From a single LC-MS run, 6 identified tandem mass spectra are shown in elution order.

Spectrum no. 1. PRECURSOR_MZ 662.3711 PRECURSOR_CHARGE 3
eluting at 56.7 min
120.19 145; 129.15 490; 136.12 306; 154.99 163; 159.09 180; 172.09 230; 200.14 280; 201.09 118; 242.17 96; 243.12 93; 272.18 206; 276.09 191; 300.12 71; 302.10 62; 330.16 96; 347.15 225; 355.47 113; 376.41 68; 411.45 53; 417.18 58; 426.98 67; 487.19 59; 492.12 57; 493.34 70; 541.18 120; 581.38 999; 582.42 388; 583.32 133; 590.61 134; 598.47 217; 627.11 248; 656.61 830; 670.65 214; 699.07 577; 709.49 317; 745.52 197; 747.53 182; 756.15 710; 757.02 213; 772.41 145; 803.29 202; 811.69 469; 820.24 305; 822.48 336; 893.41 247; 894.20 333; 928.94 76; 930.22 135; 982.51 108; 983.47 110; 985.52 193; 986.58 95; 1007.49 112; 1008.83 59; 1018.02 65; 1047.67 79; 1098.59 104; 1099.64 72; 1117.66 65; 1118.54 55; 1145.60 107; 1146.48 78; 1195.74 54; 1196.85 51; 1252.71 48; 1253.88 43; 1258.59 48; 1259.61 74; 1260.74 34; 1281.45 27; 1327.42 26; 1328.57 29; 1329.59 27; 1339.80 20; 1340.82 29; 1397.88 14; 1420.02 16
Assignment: QAFQNGSGPLYLKPLVPR
Reliability: 99%
Modified residues: none
Calculated mass: 1984.0894 Da
Backbone bonds with an ion: 14 of 17
Assignments: [(581.38, "y5"), (656.61, "parent-H2O^3"), (756.15, "y14^2"), (699.07, "y13^2"), (822.48, "y7"), (709.49, "y6"), (136.12, "Y immonium"), (820.24, "y15^2"), (200.14, "b2"), (627.11, "y11^2"), (893.41, "y16^2"), (172.09, "a2"), (347.15, "b3"), (598.47, "y10^2"), (670.65, "y12^2"), (272.18, "y2"), (985.52, "y8"), (120.19, "F immonium"), (772.41, "b8-H2O"), (355.47, "y6^2"), (983.47, "b10-NH3"), (982.51, "b10-H2O"), (1145.60, "b11-H2O"), (1098.59, "y9"), (330.16, "b3-NH3"), (986.58, "y8 isotope"), (928.94, "y17^2"), (1259.61, "b12-NH3"), (1099.64, "y9 isotope"), (493.34, "y8^2"), (1195.74, "y10"), (1196.85, "y10 isotope"), (1252.71, "y11"), (1258.59, "b12-H2O"), (1253.88, "y11 isotope"), (1260.74, "b12-NH3 isotope"), (1339.80, "y12")]

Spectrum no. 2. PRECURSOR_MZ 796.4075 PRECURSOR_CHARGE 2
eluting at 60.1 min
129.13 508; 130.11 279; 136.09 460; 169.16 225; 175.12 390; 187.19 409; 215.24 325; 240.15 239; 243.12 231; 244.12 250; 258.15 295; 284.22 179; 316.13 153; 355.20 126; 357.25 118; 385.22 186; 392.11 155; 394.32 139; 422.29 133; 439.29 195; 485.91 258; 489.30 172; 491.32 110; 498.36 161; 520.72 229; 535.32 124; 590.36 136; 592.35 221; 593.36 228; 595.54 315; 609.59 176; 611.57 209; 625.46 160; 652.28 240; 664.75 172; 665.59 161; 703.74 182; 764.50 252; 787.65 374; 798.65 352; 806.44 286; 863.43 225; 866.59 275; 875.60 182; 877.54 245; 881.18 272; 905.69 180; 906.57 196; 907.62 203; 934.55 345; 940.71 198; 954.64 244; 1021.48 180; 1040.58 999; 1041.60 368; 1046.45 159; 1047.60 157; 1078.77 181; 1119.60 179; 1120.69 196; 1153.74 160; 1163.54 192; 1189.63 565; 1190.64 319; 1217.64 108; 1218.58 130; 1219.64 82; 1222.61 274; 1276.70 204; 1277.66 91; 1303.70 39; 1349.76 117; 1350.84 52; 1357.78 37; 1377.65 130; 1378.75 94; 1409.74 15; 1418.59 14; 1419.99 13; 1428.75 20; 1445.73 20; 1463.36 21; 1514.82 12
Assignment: TLTSPADAAGFLQGSR
Reliability: 90%
Modified residues: none
Calculated mass: 1590.8002 Da
Backbone bonds with an ion: 7 of 15
Assignments: [(1189.63, "y12"), (187.19, "a2"), (175.12, "y1"), (787.65, "parent-H2O^2"), (215.24, "b2"), (1190.64, "y12 isotope"), (595.54, "y12^2"), (764.50, "y7"), (244.12, "y2-H2O"), (1276.70, "y13"), (906.57, "y9"), (385.22, "b4-H2O"), (1021.48, "y10"), (316.13, "b3"), (1377.65, "y14"), (1378.75, "y14 isotope"), (1277.66, "y13 isotope")]

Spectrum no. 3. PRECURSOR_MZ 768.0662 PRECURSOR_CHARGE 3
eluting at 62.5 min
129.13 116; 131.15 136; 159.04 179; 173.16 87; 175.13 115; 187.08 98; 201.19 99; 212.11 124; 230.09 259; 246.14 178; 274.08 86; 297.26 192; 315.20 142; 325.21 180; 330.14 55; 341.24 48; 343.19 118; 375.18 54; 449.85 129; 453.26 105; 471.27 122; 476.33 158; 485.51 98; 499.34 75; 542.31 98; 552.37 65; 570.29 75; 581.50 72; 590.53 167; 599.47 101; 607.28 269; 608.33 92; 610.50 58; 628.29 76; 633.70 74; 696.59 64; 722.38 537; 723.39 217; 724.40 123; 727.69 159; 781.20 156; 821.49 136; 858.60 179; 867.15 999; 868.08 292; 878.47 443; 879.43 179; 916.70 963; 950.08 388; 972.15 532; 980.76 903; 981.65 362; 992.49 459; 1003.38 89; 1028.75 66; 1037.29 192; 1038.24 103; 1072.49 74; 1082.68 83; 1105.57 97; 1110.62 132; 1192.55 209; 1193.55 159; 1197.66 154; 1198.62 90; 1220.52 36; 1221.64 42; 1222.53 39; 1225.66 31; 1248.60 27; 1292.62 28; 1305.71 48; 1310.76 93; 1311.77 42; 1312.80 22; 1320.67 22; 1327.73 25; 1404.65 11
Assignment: AGTLQVGDRVLSINGVDMTEAR
Reliability: 99%
Modified residues: none
Calculated mass: 2301.1747 Da
Backbone bonds with an ion: 19 of 21
Assignments: [(867.15, "y16^2"), (916.70, "y17^2"), (980.76, "y18^2"), (722.38, "y6"), (992.49, "y9"), (878.47, "y8"), (607.28, "y5"), (230.09, "b3"), (723.39, "y6 isotope"), (1192.55, "y11"), (1037.29, "y19^2"), (325.21, "b4-H2O"), (879.43, "y8 isotope"), (246.14, "y2"), (590.53, "b12-H2O^2"), (1193.55, "y11 isotope"), (476.33, "y4"), (781.20, "y14^2"), (1197.66, "b12"), (315.20, "a4"), (821.49, "y7"), (1110.62, "b11"), (449.85, "b9^2"), (212.11, "b3-H2O"), (471.27, "b5"), (343.19, "b4"), (129.13, "b2"), (175.13, "y1"), (453.26, "b5-H2O"), (599.47, "b12^2"), (542.31, "a6"), (1105.57, "y10"), (1310.76, "b13"), (608.33, "y5 isotope"), (1198.62, "b12 isotope"), (570.29, "b6"), (499.34, "b10^2"), (552.37, "b6-H2O"), (375.18, "y3"), (1305.71, "y12"), (1311.77, "b13 isotope"), (1404.65, "y13")]

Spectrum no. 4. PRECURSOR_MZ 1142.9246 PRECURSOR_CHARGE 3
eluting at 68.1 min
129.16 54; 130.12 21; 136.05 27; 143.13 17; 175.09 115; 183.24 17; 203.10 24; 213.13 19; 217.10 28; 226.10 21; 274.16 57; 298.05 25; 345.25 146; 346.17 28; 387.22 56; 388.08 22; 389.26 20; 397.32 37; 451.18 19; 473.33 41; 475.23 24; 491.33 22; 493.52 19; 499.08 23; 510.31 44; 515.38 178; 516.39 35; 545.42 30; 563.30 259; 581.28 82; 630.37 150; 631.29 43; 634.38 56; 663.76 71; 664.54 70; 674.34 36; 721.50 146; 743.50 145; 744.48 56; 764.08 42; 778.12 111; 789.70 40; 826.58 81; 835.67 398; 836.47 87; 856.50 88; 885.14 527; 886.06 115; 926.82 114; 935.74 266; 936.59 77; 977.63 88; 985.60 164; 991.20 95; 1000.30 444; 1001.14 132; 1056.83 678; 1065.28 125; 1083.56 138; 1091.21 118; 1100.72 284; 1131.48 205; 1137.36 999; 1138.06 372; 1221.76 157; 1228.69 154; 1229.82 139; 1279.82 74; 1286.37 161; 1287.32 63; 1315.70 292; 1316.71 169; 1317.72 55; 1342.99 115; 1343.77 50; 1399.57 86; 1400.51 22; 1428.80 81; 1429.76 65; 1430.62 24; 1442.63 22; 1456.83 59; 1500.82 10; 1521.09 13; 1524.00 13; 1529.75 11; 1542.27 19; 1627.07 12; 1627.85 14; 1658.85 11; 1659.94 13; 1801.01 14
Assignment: KTDKPRLEDKDDLDVTELSNEELLDQLVR
Reliability: 99%
Modified residues: none
Calculated mass: 3425.7526 Da
Backbone bonds with an ion: 19 of 28
Assignments: [(1137.36, "parent-H2O^3"), (1056.83, "b18^2"), (885.14, "b15^2"), (1000.30, "b17^2"), (835.67, "b14^2"), (1315.70, "y11"), (935.74, "b16^2"), (515.38, "y4"), (1316.71, "y11 isotope"), (985.60, "y8"), (1286.37, "b22^2"), (1221.76, "b21^2"), (1228.69, "y10"), (630.37, "y5"), (721.50, "b12^2"), (345.25, "b3"), (743.50, "y6"), (1229.82, "y10 isotope"), (1083.56, "b9"), (1091.21, "b19-H2O^2"), (1342.99, "b23^2"), (175.09, "y1"), (778.12, "b13^2"), (991.20, "b17-H2O^2"), (856.50, "y7"), (1399.57, "b24^2"), (826.58, "b14-H2O^2"), (1428.80, "y12"), (1429.76, "y12 isotope"), (1456.83, "b25^2"), (274.16, "y2"), (744.48, "y6 isotope"), (387.22, "y3"), (631.29, "y5 isotope"), (473.33, "b4"), (516.39, "y4 isotope"), (1659.94, "y14 isotope"), (1658.85, "y14")]

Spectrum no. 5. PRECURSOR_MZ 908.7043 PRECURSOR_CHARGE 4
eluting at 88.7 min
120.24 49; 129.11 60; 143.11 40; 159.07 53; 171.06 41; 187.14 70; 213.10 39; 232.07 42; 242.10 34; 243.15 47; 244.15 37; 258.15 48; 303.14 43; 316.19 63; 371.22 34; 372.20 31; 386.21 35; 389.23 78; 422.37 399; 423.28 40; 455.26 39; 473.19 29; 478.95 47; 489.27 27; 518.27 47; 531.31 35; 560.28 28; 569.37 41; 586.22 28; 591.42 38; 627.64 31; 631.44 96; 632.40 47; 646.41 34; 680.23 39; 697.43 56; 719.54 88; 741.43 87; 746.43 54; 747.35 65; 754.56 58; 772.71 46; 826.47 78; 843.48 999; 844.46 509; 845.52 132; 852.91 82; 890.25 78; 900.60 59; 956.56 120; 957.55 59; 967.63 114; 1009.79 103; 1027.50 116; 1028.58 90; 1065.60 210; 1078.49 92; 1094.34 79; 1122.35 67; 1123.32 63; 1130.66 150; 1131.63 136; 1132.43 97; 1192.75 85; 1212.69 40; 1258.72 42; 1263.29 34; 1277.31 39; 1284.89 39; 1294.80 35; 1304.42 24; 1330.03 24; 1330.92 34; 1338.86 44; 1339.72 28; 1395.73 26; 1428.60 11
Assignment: VSFSSSGLNSLEGEINKGPNVSGLQCAIPDLENQK
Reliability: 90%
Modified residues: none
Calculated mass: 3630.7836 Da
Backbone bonds with an ion: 13 of 34
Assignments: [(843.48, "y7"), (844.46, "y7 isotope"), (422.37, "y7^2"), (1065.60, "y31-H2O^3 or y31-NH3^3"), (1130.66, "y10"), (956.56, "y8"), (1027.50, "y9"), (1009.79, "b20^2"), (631.44, "y5"), (1028.58, "y9 isotope"), (389.23, "y3"), (826.47, "y7-NH3"), (187.14, "b2"), (129.11, "y1-H2O"), (957.55, "y8 isotope"), (746.43, "y6"), (159.07, "a2"), (120.24, "F immonium"), (258.15, "y2-NH3"), (632.40, "y5 isotope"), (478.95, "y8^2"), (518.27, "y4"), (1338.86, "b27^2"), (1258.72, "y11"), (1212.69, "y23^2"), (1277.31, "y24^2"), (371.22, "y3-H2O")]

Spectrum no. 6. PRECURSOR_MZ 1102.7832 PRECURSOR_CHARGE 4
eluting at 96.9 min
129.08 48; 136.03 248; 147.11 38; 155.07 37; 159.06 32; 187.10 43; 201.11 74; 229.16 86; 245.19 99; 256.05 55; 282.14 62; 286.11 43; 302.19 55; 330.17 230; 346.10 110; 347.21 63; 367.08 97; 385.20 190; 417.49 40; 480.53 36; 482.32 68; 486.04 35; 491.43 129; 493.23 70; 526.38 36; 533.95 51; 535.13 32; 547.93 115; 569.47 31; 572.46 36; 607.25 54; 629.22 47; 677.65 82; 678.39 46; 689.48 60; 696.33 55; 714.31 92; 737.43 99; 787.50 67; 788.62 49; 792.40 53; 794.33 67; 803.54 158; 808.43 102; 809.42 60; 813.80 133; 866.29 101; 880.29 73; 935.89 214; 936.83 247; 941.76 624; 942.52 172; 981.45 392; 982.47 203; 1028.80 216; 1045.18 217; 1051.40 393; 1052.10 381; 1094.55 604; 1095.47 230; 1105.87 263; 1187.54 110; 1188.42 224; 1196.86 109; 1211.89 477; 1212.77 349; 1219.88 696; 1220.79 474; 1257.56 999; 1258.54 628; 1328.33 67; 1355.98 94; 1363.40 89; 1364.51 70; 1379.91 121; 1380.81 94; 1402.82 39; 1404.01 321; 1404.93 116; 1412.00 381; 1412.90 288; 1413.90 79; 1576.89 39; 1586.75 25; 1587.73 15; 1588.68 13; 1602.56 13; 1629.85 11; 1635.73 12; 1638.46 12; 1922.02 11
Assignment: RSDSYQEDIYPMTPGTEPALTPDEWLGGINRDPVLM(ox)SLK
Reliability: 90%
Modified residues: oxidation on M36
Calculated mass: 4407.1039 Da
Backbone bonds with an ion: 14 of 38
Assignments: [(1257.56, "b10"), (1219.88, "y22^2"), (1258.54, "b10 isotope"), (941.76, "y26^3"), (1094.55, "b9"), (1051.40, "y29^3"), (981.45, "b8"), (1412.00, "y26^2"), (1105.87, "y30^3"), (136.03, "Y immonium"), (330.17, "y3-NH3"), (1095.47, "b9 isotope"), (1188.42, "y10"), (1028.80, "y18^2"), (982.47, "b8 isotope"), (803.54, "y7"), (813.80, "y22^3"), (491.43, "b8^2"), (547.93, "b9^2"), (866.29, "b7"), (737.43, "b6"), (1363.40, "y25^2"), (677.65, "b11^2"), (689.48, "y6-NH3"), (607.25, "y5"), (629.22, "b10^2"), (1402.82, "y26-H2O^2"), (147.11, "y1"), (159.06, "W immonium"), (1586.75, "b13"), (1587.73, "b13 isotope")]

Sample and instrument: Species: Mus musculus. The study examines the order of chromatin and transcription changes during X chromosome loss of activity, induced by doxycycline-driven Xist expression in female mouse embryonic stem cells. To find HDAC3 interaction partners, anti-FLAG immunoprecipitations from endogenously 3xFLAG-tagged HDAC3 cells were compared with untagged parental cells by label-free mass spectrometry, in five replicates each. Recorded for this sample: strain: TX1072 female embryonic stem cell line or derived clone; material: embryonic stem cell nuclear extract; extract: anti-FLAG immunoprecipitation, on-bead digest. The protease here was trypsin. Instrument used: Orbitrap Fusion. Fragmentation used: HCD. Low-resolution MS/MS; allow 0.5 m/z on fragment masses.